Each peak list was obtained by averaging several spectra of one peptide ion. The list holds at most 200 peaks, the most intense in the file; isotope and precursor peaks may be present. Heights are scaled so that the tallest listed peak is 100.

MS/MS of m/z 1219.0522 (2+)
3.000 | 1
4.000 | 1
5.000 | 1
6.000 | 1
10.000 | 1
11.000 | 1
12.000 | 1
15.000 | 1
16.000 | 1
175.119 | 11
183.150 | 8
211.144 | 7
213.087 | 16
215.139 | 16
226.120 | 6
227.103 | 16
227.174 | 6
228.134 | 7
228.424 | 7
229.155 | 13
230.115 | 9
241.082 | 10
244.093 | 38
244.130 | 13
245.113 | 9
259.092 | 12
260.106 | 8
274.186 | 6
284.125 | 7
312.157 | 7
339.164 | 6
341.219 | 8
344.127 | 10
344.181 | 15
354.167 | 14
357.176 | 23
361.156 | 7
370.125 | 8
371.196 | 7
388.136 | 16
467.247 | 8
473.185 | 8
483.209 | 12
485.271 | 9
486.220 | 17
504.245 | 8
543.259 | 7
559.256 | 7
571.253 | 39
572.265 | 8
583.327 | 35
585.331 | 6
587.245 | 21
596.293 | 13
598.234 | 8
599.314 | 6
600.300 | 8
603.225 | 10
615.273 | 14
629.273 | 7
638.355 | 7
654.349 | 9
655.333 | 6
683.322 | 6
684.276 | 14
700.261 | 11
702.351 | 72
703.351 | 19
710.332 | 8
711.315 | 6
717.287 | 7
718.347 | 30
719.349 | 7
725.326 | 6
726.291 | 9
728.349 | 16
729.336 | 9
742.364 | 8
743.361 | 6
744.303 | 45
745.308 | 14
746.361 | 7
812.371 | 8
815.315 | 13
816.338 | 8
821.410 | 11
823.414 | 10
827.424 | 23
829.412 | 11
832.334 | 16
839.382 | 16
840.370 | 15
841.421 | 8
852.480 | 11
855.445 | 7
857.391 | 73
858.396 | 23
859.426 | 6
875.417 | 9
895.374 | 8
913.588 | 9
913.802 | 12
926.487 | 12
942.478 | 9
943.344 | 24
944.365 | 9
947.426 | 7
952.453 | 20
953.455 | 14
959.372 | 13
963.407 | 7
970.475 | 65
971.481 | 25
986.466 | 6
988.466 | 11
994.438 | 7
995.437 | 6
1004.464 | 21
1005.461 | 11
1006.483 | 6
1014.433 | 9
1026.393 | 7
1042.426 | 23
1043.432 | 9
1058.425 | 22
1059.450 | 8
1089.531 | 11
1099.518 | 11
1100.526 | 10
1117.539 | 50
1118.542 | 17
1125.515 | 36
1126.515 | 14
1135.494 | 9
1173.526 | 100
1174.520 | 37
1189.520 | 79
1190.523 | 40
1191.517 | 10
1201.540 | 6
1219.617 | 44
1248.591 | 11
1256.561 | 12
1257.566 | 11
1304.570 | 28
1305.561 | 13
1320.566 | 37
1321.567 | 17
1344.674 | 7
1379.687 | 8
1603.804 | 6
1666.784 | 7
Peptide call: DQIEEELLFMPEGGM[+15.9949]PDMQVL (prob. 45%) / DQIEEELLFM[+15.9949]PEGGMPDMQVL (prob. 40%) / DQIEEELLFMPEGGMPDM[+15.9949]QVL (prob. 10%)
Organism: Escherichia coli
Peak annotations for the leading candidate: 702.351 [y6+]; 1189.520 [y11+]; 1320.566 [y12+]; 244.093 [b2+]; 357.176 [b3+]; 486.220 [b4+]; 615.273 [b5+]; 744.303 [b6+]; 857.391 [b7+]; 970.475 [b8+]; 1117.539 [b9+]; 1248.591 [b10+]; 341.219 [y3-H2O+]; 1125.515 [y11-CH4SO+]; 1256.561 [y12-CH4SO+]; 339.164 [b3-H2O+]; 598.234 [b5-NH3+]; 726.291 [b6-H2O+]; 839.382 [b7-H2O+]; 840.370 [b7-NH3+]; 952.453 [b8-H2O+]; 1099.518 [b9-H2O+]; 942.478 [a8+]; 284.125 [PEG internal]; 344.127 [PDM internal]; 370.125 [EEE-H2O internal]; 371.196 [QIE internal]; 388.136 [EEE internal]; 571.253 [PDMQV internal]; 572.265 [PDMQV internal isotope]; 703.351 [y6+ isotope]; 745.308 [b6+ isotope]; 858.396 [b7+ isotope]; 953.455 [b8-H2O+ isotope]; 971.481 [b8+ isotope]; 1100.526 [b9-H2O+ isotope]; 1118.542 [b9+ isotope]; 1126.515 [y11-CH4SO+ isotope]; 1190.523 [y11+ isotope]; 1191.517 [y11+ 2nd isotope]; 1257.566 [y12-CH4SO+ isotope]; 1321.567 [y12+ isotope]

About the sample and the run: Species sampled: Escherichia coli. The spectra were recorded with HCD fragmentation.